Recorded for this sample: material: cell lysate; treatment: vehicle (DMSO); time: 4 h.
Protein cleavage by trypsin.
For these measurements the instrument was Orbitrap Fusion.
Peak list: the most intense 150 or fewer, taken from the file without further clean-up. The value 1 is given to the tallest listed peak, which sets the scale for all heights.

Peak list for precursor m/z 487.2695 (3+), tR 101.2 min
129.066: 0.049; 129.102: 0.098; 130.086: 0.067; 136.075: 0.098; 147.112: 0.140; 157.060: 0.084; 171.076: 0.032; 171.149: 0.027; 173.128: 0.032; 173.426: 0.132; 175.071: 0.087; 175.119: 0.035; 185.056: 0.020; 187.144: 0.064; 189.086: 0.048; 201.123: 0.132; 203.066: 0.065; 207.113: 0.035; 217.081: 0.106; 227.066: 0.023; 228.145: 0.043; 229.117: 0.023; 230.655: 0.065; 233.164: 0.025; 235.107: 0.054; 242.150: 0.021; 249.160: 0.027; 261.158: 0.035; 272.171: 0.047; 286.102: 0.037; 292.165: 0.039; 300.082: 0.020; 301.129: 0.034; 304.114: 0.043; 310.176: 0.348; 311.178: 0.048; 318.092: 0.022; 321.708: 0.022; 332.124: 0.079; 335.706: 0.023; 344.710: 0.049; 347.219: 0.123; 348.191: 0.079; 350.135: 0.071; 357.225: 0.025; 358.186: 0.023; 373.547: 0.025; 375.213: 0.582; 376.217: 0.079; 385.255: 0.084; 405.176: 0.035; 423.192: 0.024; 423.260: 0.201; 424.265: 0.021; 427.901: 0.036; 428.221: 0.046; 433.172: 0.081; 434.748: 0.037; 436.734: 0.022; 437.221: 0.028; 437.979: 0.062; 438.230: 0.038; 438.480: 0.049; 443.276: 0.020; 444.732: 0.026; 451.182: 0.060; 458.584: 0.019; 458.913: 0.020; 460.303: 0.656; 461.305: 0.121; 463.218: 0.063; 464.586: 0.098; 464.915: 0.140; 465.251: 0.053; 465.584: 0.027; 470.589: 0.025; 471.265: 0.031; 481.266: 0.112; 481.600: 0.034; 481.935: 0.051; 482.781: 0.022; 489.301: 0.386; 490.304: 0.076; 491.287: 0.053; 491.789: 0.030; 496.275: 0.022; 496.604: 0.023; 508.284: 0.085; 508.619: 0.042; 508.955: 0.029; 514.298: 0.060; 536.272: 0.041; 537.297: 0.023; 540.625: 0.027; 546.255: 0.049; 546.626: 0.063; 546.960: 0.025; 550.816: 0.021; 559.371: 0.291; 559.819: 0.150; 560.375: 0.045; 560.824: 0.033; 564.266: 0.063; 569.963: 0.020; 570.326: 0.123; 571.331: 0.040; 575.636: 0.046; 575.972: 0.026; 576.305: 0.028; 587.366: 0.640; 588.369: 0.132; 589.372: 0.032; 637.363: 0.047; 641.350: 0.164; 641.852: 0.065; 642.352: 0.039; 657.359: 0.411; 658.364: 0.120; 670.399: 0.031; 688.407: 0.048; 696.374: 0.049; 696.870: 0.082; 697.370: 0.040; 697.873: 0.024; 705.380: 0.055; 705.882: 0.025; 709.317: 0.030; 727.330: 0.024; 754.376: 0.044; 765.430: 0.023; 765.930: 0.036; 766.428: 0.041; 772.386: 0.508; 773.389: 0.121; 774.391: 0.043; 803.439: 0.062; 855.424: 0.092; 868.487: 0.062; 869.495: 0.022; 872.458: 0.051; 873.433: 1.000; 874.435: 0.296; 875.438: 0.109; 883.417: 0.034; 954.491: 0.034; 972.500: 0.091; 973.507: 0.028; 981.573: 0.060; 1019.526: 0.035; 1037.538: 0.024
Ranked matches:
1) RAFIVTDSFLYK (prob. 99%)
Monoisotopic mass: 1458.7871 Da; Share of listed intensity explained: 61%; Cleavages seen: 10 of 11
Explained peaks: 147.112 = y1 +K, 310.176 = y2 +Y, 423.260 = y3 +L, 570.326 = y4 +F, 657.359 = y5 +S, 772.386 = y6 +D, 873.433 = y7 +T, 437.221 = y7^2, 972.500 = y8 +V, 228.145 = b2 +RA, 375.213 = b3 +F, 587.366 = b5 +IV, 688.407 = b6 +T, 344.710 = b6^2, 803.439 = b7 +D, 1037.538 = b9 +SF, 129.102 = y1-H2O, 130.086 = y1-NH3, 292.165 = y2-H2O, 754.376 = y6-H2O, 855.424 = y7-H2O, 954.491 = y8-H2O, 358.186 = b3-NH3, 670.399 = b6-H2O, 335.706 = b6-H2O^2, 872.458 = b8-H2O, 436.734 = b8-H2O^2, 1019.526 = b9-H2O, 347.219 = a3, 559.371 = a5, 481.266 = p-H2O^3, 173.128 = int VT-CO, 175.071 = int DS-CO, 185.056 = int DS-H2O, 189.086 = int TD-CO, 201.123 = int VT, 203.066 = int DS, 207.113 = int SF-CO, 217.081 = int TD, 233.164 = int FI-CO, 235.107 = int SF, 261.158 = int FI, 286.102 = int TDS-H2O, 304.114 = int TDS, 332.124 = int DSF-H2O, 348.191 = int SFL, 350.135 = int DSF, 451.182 = int TDSF, 463.218 = int DSFL, 136.075 = imm Y, 311.178 = y2+i, 376.217 = b3+i, 424.265 = y3+i, 481.600 = p-H2O^3+i, 481.935 = p-H2O^3+2i, 560.375 = a5+i, 571.331 = y4+i, 588.369 = b5+i, 589.372 = b5+2i, 658.364 = y5+i, 773.389 = y6+i, 774.391 = y6+2i, 874.435 = y7+i, 875.438 = y7+2i, 973.507 = y8+i